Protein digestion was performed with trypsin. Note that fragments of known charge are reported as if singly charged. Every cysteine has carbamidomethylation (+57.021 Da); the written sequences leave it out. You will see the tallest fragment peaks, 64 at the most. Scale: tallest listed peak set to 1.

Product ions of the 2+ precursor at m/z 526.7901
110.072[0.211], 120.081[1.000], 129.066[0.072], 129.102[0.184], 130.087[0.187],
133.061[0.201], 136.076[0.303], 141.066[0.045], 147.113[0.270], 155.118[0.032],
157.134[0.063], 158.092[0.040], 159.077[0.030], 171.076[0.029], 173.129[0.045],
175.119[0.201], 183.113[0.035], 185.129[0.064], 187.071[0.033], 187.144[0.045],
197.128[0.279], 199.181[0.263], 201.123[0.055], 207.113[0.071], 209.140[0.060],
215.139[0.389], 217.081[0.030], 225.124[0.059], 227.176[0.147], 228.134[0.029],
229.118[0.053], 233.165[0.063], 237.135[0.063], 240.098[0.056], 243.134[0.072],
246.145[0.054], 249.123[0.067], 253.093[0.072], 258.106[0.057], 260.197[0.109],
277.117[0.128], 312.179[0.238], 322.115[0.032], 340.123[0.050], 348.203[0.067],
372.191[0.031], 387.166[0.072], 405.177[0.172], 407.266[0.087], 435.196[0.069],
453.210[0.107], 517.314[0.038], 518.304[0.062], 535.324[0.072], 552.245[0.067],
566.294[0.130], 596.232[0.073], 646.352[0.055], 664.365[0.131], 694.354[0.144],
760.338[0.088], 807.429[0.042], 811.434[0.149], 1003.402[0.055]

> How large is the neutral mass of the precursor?
First m/z − 1.00728, then × 2: 1051.566 Da.

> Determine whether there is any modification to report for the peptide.
Nope.

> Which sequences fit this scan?
DHSLIQILN
How sure: 0.99

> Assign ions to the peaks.
y1 +N = 133.06; y2 +L = 246.15; b2 +DH = 253.09; b3 +S = 340.12; b4 +L = 453.21; b5 +I = 566.29; b6 +Q = 694.35; b7 +I = 807.43; y2-H2O = 228.13; y2-NH3 = 229.12; b3-H2O = 322.12; b4-H2O = 435.20; immonium H = 110.07

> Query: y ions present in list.
y1 and y2.

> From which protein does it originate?
SFRICE_003790 (SFRICE_003790, A0A2H1VIS5, Spodoptera frugiperda), residues 2445 to 2453 (not unique: other genes encoding it, 2).

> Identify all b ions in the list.
b2, b3, b4, b5, b6 and b7.